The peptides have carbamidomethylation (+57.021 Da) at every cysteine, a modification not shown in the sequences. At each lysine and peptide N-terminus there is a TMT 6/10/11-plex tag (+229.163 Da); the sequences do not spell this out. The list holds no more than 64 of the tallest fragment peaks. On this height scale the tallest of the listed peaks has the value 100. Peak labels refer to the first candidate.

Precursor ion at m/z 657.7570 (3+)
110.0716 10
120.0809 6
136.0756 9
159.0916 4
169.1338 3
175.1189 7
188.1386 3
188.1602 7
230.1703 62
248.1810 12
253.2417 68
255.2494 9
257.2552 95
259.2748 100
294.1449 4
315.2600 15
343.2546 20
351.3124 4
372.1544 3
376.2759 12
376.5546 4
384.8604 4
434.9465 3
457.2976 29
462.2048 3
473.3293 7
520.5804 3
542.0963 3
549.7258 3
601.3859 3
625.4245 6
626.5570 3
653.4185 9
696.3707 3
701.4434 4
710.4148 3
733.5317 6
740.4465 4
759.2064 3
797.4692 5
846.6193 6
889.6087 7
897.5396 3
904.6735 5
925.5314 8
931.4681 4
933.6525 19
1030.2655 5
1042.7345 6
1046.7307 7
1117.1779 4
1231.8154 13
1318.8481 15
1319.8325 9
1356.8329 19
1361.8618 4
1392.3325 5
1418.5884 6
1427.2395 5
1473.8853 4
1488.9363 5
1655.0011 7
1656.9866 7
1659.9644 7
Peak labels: intact tag 230.1703, a1 315.2600, b1 343.2546, y1 376.2759, b2 457.2976, a4 625.4245, b4 653.4185, y2 733.5317, b5 740.4465, b6 797.4692, y3 846.6193, a7 897.5396, b7 925.5314, y4 933.6525, y5 1046.7307, y7 1231.8154, y8 1318.8481
Suggested sequence: LNPVSGQISLKK
Probability correct: 99%
Modifications: only the fixed ones
Chemical formula: C81[13C]12H162N19[15N]3O23
Precursor error: -0.3 ppm
Backbone bonds with an ion: 10 of 11
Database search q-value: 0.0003
Source protein: Protocadherin Fat 4 (MGAL_10B040811, A0A8B6CNR6)
Protein's organism: Mytilus galloprovincialis
Neutral mass: 1970.249 Da
Order not shown by the fragments: P3-V4

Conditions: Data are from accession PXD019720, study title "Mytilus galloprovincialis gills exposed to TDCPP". The sample analysed here came from Mytilus galloprovincialis. Sample conditions: run type: fraction series; material: gills; mixed conditions: control, solvent control (acetone) and TDCPP 10 µg/L at 7 and 28 days; extract: high pH reversed-phase peptide fraction; fraction: fraction 8. Proteolytic enzyme: trypsin. Measured on LTQ Orbitrap Elite.